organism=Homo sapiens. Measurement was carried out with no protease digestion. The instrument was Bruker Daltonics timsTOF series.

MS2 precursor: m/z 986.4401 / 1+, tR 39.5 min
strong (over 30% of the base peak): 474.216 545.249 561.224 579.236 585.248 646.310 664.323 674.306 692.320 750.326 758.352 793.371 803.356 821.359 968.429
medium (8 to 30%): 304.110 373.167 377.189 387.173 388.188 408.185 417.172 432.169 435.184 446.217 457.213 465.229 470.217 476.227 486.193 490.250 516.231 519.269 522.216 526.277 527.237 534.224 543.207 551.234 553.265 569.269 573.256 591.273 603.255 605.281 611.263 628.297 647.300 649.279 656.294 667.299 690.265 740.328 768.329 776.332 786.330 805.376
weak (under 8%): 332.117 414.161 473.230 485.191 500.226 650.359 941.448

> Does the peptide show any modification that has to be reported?
No reportable modification.

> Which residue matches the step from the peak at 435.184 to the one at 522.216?
For a gap of 87.032, the match is serine (S), with residue mass 87.032.

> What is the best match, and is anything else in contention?
- FATDSGLEF (confidence 0.99)

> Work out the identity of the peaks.
| m/z | ion |
|---|---|
| 304.110 | internal-TDS |
| 373.167 | internal-DSGL |
| 417.172 | b4-18 |
| 435.184 | b4 |
| 465.229 | y4 |
| 522.216 | b5 |
| 551.234 | a6 |
| 561.224 | b6-18 |
| 579.236 | b6 |
| 649.279 | y6-18 |
| 664.323 | a7 |
| 674.306 | b7-18 |
| 692.320 | b7 |
| 750.326 | y7-18 |
| 768.329 | y7 |
| 793.371 | a8 |
| 803.356 | b8-18 |
| 821.359 | b8 |
| 968.429 | parent-18 |

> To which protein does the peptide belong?
Zinc finger protein 592 (ZNF592, Q92610), residues 1131 to 1139.

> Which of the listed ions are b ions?
b4, b5, b6, b7 and b8.